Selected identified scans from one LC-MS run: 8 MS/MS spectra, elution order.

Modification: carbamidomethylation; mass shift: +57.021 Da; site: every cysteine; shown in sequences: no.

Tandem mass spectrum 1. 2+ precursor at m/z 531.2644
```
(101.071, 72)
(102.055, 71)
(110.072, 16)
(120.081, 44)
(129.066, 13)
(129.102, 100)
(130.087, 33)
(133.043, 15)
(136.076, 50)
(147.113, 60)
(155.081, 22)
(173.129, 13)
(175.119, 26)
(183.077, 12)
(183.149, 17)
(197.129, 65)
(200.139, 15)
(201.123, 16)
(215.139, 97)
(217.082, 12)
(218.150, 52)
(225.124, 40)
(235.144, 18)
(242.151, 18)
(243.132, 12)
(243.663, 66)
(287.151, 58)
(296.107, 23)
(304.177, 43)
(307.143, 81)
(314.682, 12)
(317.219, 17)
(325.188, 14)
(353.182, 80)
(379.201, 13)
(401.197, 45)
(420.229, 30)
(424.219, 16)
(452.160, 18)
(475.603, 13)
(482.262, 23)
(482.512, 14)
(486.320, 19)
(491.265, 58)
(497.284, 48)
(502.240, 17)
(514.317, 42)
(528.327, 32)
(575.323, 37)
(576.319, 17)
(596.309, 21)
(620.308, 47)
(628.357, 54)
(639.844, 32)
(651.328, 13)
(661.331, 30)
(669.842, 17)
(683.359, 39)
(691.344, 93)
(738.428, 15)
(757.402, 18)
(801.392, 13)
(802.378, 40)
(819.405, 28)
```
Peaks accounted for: 147.113 (y1); 307.143 (y2); 420.229 (y3); 491.265 (y4); 620.308 (y5); 691.344 (y6); 819.405 (y7); 243.132 (b2); 129.102 (y1-H2O); 130.087 (y1-NH3); 801.392 (y7-H2O); 802.378 (y7-NH3); 401.197 (y7-H2O^2+); 225.124 (b2-H2O); 353.182 (b3-H2O); 424.219 (b4-H2O); 102.055 (a1); 215.139 (a2); 101.071 (Q immonium); 133.043 (C(cam) immonium)
Peptide: ELQAEALCK (prob. 0.90)
Taxon: Mus musculus
Likely also present: FRPLNESEVNRGDKYVAK/4 at m/z 531.28, with 218.150 (y2); 304.177 (b2); 317.219 (y3); 514.317 (b4); 628.357 (b5); 757.402 (b6)

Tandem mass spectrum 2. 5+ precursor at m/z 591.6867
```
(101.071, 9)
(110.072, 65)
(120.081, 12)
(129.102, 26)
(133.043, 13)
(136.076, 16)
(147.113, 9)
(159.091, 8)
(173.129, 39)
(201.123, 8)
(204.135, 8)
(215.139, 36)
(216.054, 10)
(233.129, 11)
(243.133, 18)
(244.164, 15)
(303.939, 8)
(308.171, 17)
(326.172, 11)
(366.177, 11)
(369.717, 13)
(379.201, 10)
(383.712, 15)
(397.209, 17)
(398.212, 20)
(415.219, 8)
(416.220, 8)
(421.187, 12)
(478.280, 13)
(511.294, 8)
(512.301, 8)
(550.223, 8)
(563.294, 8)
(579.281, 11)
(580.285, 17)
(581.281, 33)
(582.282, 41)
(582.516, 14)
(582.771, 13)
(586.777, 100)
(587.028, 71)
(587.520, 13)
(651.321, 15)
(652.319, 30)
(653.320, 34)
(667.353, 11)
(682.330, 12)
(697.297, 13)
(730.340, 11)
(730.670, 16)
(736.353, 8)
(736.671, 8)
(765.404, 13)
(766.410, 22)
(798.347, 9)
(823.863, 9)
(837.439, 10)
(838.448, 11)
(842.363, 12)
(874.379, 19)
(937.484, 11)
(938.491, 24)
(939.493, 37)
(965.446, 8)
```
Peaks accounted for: 147.113 (y1); 244.164 (y2); 682.330 (y5); 842.363 (y6); 730.340 (y17^3+); 201.123 (b2); 667.353 (b6); 766.410 (b7); 383.712 (b7^2+); 397.209 (b10^3+); 129.102 (y1-H2O); 173.129 (a2); 101.071 (Q immonium); 110.072 (H immonium); 133.043 (C(cam) immonium); 136.076 (Y immonium); 159.091 (W immonium); 730.670 (y17^3+ iso1)
Peptide: SISHNKVPYYINHQTQTTCWDHPK (prob. 0.90)
Taxon: Mus musculus
Likely also present: HQLVHTGEKPFQCTFEGCGK/4 at m/z 590.78, with 204.135 (y2); 421.187 (y4); 478.280 (b4); 697.297 (y6); 798.347 (y7)

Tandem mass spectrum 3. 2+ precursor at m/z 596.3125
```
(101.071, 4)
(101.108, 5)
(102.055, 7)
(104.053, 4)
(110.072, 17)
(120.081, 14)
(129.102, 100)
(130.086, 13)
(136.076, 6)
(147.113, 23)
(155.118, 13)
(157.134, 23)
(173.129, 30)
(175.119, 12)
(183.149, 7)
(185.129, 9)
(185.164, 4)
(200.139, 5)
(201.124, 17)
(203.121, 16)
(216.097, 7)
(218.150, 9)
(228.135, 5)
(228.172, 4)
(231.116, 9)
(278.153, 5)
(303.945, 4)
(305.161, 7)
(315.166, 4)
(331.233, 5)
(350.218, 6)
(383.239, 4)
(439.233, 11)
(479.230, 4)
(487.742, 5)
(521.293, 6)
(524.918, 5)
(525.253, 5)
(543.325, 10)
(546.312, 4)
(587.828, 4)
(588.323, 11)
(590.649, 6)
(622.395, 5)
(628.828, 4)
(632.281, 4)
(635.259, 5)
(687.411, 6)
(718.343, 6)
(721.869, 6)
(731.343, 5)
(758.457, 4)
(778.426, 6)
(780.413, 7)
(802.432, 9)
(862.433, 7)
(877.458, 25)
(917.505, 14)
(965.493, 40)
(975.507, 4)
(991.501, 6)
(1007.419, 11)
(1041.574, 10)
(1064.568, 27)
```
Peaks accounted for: 147.113 (y1); 383.239 (y3); 877.458 (y7); 439.233 (y7^2+); 991.501 (y8); 201.124 (b2); 315.166 (b3); 129.102 (y1-H2O); 130.086 (y1-NH3); 487.742 (y8-NH3^2+); 173.129 (a2); 632.281 (internal PSFYH); 101.108 (K immonium); 110.072 (H immonium); 120.081 (F immonium); 136.076 (Y immonium)
Peptide: SLNPSFYHVK (prob. 0.99)
Taxon: Mus musculus
Likely also present: KVYDLNEIAK/2 at m/z 596.83, with 218.150 (y2); 228.172 (b2); 331.233 (y3); 802.432 (y7); 862.433 (b7); 965.493 (y8); 1064.568 (y9)

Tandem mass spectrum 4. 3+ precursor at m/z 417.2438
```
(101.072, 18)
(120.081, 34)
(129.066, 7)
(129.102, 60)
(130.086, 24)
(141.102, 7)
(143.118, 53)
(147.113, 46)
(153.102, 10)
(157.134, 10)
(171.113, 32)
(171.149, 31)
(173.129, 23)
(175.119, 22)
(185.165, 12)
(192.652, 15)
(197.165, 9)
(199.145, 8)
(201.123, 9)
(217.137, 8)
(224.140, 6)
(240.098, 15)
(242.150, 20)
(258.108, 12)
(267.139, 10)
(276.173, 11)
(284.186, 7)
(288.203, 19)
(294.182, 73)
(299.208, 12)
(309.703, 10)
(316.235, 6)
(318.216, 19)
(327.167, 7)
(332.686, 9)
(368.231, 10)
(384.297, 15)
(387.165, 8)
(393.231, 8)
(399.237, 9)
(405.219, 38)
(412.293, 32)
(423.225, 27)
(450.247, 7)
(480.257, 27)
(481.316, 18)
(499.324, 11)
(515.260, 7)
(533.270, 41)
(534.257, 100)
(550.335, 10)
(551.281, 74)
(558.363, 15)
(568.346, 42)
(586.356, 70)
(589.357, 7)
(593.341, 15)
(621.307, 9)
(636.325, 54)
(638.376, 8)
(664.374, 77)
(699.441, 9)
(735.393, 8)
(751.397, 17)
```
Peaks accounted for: 147.113 (y1); 294.182 (y2); 423.225 (y3); 551.281 (y4); 664.374 (y5); 332.686 (y5^2+); 751.397 (y6); 299.208 (b3); 412.293 (b4); 499.324 (b5); 586.356 (b6); 699.441 (b7); 129.102 (y1-H2O); 130.086 (y1-NH3); 276.173 (y2-H2O); 533.270 (y4-H2O); 534.257 (y4-NH3); 267.139 (y4-H2O^2+); 141.102 (b3-H2O^2+); 481.316 (b5-H2O); 568.346 (b6-H2O); 384.297 (a4); 558.363 (a6); 143.118 (internal LG-CO); 171.113 (internal LG); 173.129 (internal IS-CO); 201.123 (internal IS); 240.098 (internal QE-H2O); 242.150 (internal LQ); 258.108 (internal QE); 101.072 (Q immonium); 120.081 (F immonium)
Peptide: KLGISSLQEFK (prob. 0.99)
Taxon: Mus musculus

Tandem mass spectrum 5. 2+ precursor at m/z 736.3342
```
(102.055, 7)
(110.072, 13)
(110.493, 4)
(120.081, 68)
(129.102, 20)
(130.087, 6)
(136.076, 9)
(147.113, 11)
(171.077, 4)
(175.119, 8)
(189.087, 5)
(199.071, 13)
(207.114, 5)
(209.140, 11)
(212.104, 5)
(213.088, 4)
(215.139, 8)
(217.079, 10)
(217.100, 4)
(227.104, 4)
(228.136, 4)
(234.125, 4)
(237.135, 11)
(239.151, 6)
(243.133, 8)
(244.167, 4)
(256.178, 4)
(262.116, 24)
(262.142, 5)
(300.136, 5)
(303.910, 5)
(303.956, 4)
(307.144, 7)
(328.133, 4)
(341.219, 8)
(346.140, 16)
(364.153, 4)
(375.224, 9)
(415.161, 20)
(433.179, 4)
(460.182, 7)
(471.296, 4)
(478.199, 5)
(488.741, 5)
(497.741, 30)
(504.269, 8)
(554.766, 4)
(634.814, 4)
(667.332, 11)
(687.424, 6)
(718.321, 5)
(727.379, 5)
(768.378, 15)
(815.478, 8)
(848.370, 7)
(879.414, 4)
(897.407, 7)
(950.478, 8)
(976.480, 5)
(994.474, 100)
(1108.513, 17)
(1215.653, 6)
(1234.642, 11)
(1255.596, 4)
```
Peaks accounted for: 147.113 (y1); 262.142 (y2); 375.224 (y3); 504.269 (y4); 667.332 (y5); 768.378 (y6); 897.407 (y7); 994.474 (y8); 497.741 (y8^2+); 1108.513 (y9); 554.766 (y9^2+); 1255.596 (y10); 217.079 (b2); 364.153 (b3); 478.199 (b4); 129.102 (y1-H2O); 130.087 (y1-NH3); 879.414 (y7-H2O); 976.480 (y8-H2O); 488.741 (y8-H2O^2+); 199.071 (b2-H2O); 346.140 (b3-H2O); 460.182 (b4-H2O); 102.055 (a1); 189.087 (a2); 212.104 (internal NP); 215.139 (internal EL-CO); 227.104 (internal PE); 243.133 (internal EL); 120.081 (F immonium); 136.076 (Y immonium)
Peptide: ESFNPETYELDK (prob. 0.99)
Taxon: Mus musculus

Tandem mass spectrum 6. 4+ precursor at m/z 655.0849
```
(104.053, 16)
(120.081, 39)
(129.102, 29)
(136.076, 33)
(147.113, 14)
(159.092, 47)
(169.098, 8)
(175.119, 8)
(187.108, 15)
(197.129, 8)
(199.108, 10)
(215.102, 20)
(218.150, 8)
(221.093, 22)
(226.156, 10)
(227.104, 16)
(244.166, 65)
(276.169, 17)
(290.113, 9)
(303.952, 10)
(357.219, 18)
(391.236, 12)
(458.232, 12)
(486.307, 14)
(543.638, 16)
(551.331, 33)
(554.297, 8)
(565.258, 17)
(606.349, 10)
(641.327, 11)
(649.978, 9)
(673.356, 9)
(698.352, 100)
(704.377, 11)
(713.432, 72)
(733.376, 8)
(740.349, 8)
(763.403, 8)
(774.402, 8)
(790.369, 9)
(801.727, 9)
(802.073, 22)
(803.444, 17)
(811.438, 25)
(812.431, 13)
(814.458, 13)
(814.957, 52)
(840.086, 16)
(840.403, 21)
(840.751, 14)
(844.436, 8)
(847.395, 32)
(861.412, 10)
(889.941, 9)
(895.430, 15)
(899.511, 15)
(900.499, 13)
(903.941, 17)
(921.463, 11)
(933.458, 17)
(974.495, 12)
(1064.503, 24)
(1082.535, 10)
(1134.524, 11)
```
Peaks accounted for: 147.113 (y1); 244.166 (y2); 391.236 (y3); 554.297 (y4); 641.327 (y5); 698.352 (y6); 811.438 (y7); 801.727 (y20^3+); 840.086 (y21^3+); 215.102 (b2); 861.412 (b7); 974.495 (b8); 1134.524 (b9); 790.369 (b13^2+); 847.395 (b14^2+); 565.258 (b14^3+); 903.941 (b15^2+); 129.102 (y1-H2O); 226.156 (y2-H2O); 895.430 (b15-NH3^2+); 187.108 (a2); 120.081 (F immonium); 136.076 (Y immonium)
Peptide: VDVFREDLCSKTENLLGSYFPK (prob. 0.90)
Taxon: Mus musculus

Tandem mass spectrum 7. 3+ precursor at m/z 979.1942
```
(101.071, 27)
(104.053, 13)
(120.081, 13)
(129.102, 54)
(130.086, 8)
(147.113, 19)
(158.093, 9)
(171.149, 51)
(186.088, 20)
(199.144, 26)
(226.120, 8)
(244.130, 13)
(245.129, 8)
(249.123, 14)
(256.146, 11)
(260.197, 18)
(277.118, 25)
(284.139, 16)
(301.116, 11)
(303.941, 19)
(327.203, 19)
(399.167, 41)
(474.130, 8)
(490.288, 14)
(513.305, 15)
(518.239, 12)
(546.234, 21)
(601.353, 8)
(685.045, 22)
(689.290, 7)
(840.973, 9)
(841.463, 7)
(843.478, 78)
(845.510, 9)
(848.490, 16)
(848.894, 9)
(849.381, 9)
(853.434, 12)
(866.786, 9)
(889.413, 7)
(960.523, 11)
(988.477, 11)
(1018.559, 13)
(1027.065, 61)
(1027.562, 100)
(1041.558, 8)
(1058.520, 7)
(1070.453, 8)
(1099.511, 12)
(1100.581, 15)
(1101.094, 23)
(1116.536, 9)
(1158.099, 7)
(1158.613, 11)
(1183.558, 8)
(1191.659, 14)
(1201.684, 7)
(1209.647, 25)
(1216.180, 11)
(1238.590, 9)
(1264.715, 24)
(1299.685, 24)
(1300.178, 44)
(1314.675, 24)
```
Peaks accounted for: 147.113 (y1); 1041.558 (y9); 1209.647 (y11); 840.973 (y15^2+); 1216.180 (y22^2+); 1264.715 (y23^2+); 843.478 (y23^3+); 277.118 (b2); 129.102 (y1-H2O); 130.086 (y1-NH3); 249.123 (a2); 101.071 (Q immonium); 104.053 (M immonium); 120.081 (F immonium)
Peptide: EFMPPGLQELIPFVKPAPIDQEPSKK (prob. 0.90)
Taxon: Mus musculus

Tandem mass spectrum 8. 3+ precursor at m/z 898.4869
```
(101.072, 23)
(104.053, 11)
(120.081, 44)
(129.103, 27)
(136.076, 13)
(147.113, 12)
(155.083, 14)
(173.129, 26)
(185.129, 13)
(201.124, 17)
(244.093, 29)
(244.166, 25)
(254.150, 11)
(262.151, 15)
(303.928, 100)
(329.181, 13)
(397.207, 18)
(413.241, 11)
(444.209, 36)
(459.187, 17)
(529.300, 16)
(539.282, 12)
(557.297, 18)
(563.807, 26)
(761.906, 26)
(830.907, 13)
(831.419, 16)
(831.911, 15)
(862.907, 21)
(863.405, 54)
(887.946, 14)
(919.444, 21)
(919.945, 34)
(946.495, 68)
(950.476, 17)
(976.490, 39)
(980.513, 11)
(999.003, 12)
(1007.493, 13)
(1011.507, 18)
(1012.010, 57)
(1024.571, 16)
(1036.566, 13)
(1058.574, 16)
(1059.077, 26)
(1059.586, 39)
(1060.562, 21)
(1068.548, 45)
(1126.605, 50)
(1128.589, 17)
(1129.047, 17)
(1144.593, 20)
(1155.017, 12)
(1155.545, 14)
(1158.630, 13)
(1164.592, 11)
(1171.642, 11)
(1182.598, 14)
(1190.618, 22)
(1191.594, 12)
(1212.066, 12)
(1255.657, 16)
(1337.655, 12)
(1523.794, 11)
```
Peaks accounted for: 147.113 (y1); 244.166 (y2); 1126.605 (y9); 563.807 (y9^2+); 1255.657 (y10); 761.906 (y13^2+); 1024.571 (b9); 1171.642 (b10); 129.103 (y1-H2O); 1012.010 (y17-NH3^2+); 1068.548 (y18-NH3^2+); 262.151 (b5-H2O^2+); 397.207 (internal PGIE); 101.072 (Q immonium); 104.053 (M immonium); 120.081 (F immonium)
Peptide: GIKNQLLEQFPGIEPWLNQIMPK (prob. 0.90)
Taxon: Mus musculus

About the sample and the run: Species sampled: Mus musculus. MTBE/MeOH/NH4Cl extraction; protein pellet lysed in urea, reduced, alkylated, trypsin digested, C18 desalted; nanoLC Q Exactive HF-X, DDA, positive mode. Conditions of this sample: genotype: wild type; health: healthy. The peptides come from proteins digested with trypsin. Mass spectrometer: Q Exactive HF-X. Fragmentation method: HCD.